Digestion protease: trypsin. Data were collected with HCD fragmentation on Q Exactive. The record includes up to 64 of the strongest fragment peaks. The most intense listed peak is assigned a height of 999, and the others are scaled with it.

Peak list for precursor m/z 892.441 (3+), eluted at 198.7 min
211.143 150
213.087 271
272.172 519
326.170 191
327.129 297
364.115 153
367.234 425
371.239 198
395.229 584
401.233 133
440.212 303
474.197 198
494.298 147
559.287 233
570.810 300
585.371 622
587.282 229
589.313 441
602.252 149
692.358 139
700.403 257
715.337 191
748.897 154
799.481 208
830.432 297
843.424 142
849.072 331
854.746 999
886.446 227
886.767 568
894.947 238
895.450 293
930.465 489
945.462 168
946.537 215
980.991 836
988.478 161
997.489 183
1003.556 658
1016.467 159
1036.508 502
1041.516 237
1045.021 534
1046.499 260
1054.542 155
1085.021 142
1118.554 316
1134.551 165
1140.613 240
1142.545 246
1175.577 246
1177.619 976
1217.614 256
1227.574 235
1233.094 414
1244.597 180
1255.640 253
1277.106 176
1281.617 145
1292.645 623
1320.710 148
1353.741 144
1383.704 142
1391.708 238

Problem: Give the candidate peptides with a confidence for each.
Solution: LPDNFQTAEYLQDHGFVDTIVPR (99%)

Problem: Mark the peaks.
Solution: y2 = 272.172, y3 = 371.239, y5 = 585.371, y6 = 700.403, y8 = 946.537, y9 = 1003.556, y10 = 1140.613, y10 2+ = 570.810, y11 = 1255.640, y12 = 1383.704, y12 2+ = 692.358, y13 2+ = 748.897, y14 2+ = 830.432, y15 2+ = 894.947, y16 2+ = 930.465, y17 2+ = 980.991, y18 2+ = 1045.021, y19 2+ = 1118.554, y20 2+ = 1175.577, y21 2+ = 1233.094, y22 2+ = 1281.617, y22 3+ = 854.746, b2 = 211.143, b3 = 326.170, b4 = 440.212, b5 = 587.282, b6 = 715.337, b9 = 1016.467, y18-NH3 2+ = 1036.508, a5 = 559.287, a9 = 988.478, parent-H2O 3+ = 886.446, parent-NH3 3+ = 886.767, PD internal = 213.087, PDN internal = 327.129, PDNF internal = 474.197, PDNFQ internal = 602.252, y15 2+ M+1 = 895.450